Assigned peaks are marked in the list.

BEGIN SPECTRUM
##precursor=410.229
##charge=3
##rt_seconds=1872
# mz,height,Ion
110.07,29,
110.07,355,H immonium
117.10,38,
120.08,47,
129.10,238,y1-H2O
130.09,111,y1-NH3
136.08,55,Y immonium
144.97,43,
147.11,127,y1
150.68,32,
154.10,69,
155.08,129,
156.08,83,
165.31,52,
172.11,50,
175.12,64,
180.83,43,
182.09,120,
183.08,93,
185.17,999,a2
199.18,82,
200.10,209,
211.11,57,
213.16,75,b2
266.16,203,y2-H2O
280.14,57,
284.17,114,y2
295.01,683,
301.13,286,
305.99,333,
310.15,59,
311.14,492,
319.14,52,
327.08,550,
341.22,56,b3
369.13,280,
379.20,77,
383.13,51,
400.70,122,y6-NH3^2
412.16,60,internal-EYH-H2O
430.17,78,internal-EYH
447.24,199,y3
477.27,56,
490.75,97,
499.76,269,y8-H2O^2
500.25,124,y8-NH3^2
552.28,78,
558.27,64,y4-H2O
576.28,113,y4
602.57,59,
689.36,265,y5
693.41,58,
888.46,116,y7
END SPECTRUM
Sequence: LVQAQLEYHK
Certainty: 99%
Chemical formula: C56H89N15O16 | Bonds covered: 7 of 9 | Source protein: Endophilin-A1 (SH3GL2, Q99962) | Position in protein: 218-227 | Protein's organism: Homo sapiens | Order not shown by the fragments: L1-V2, A4-Q5

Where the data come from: Origin (species): Homo sapiens. Tandem mass spectra were obtained by HCD.